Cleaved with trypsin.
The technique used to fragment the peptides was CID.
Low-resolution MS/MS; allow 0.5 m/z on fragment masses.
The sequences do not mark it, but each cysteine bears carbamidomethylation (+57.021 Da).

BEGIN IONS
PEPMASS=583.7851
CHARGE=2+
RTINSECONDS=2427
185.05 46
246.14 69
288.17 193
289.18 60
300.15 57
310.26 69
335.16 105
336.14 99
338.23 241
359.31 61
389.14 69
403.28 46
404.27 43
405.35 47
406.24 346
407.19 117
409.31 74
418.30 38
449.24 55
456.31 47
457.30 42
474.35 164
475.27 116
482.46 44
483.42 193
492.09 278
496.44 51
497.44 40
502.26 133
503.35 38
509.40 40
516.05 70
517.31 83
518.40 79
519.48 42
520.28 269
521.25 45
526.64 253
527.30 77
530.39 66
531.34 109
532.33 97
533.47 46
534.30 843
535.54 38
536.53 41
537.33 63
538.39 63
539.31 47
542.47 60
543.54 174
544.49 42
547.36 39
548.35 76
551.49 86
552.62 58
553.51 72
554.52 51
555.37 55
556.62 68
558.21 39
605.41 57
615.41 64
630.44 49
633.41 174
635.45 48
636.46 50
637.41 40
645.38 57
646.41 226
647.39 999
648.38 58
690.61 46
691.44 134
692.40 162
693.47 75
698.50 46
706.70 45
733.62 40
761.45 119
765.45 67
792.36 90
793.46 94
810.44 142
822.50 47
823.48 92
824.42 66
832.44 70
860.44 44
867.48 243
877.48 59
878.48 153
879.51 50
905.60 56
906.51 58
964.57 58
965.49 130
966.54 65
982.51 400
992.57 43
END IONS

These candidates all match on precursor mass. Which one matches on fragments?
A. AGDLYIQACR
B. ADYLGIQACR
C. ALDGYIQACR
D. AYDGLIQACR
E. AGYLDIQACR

Answer: C

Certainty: very high
Ions assigned: 300.15 b3; 335.16 y2; 406.24 y3; 407.19 y3 isotope; 502.26 b5-H2O; 503.35 b5-H2O isotope; 517.31 y4-NH3; 520.28 b5; 521.25 b5 isotope; 534.30 y4; 615.41 b6-H2O; 633.41 b6; 647.39 y5; 648.38 y5 isotope; 761.45 b7; 793.46 y6-NH3; 810.44 y6; 832.44 b8; 867.48 y7; 965.49 y8-NH3; 966.54 y8-NH3 isotope; 982.51 y8; 992.57 b9